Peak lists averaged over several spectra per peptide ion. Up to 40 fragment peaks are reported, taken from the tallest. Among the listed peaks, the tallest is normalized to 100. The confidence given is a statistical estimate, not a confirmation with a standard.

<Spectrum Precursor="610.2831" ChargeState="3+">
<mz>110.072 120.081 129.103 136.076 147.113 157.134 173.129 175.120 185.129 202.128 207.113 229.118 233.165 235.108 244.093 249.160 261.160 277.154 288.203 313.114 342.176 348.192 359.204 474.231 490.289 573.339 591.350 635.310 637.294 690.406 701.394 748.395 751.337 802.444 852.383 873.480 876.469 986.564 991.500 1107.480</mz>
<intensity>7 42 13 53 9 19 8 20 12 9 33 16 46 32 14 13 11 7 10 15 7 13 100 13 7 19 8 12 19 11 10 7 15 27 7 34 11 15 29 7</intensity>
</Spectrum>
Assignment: FIDQSISAN[Deamidated]TNYDPSR (0.90)
Share of listed intensity explained: 50%; Backbone bonds with an ion: 7 of 15; Residues the ladder does not order: F1-I2, D3-N9, P14-S15
Ions assigned: {"y1": 175.120, "y3": 359.204, "y4": 474.231, "y5": 637.294, "y6": 751.337, "y7": 852.383, "b2": 261.160, "y3-NH3": 342.176, "y10-H2O": 1107.480, "a2": 233.165, "a3": 348.192, "ID internal": 229.118, "DQ internal": 244.093, "imm(F)": 120.081, "imm(Y)": 136.076}

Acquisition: Species: Escherichia coli. The experiment used HCD for fragmentation.